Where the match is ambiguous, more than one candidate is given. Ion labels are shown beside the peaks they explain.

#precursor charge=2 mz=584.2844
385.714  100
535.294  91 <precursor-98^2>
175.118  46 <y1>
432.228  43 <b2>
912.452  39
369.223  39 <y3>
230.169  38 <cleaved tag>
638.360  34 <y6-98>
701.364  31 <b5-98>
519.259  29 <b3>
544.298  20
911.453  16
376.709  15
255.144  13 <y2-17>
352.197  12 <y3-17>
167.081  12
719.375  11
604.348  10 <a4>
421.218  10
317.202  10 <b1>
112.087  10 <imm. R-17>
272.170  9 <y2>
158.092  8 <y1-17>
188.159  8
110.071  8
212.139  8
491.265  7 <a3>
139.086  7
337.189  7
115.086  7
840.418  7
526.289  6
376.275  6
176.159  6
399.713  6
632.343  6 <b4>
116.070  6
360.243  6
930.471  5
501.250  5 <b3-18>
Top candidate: (+229.16)-SDSLS(+79.97)PPR (prob. 99%)
Modified residues: a TMT 6/10/11-plex tag on the N-terminus and phosphorylation on S5
Calculated monoisotopic mass: 1166.5536 Da
Error: +0.6 ppm
Matched intensity: 58%
Cleavages seen: 7 of 7
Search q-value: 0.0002
Taxon: Homo sapiens
Observed mass: 1166.554 Da
Residues whose order the peaks leave open: none

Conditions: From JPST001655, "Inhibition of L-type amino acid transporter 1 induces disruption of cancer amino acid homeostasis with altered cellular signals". The sample was obtained from Homo sapiens. Conditions of this sample: material: biliary tract cancer cells; strain: KKU-100; time: 30 min; extract: Fe(III)-IMAC phosphopeptide enrichment. Protein cleavage by trypsin. Spectrometer: Q Exactive.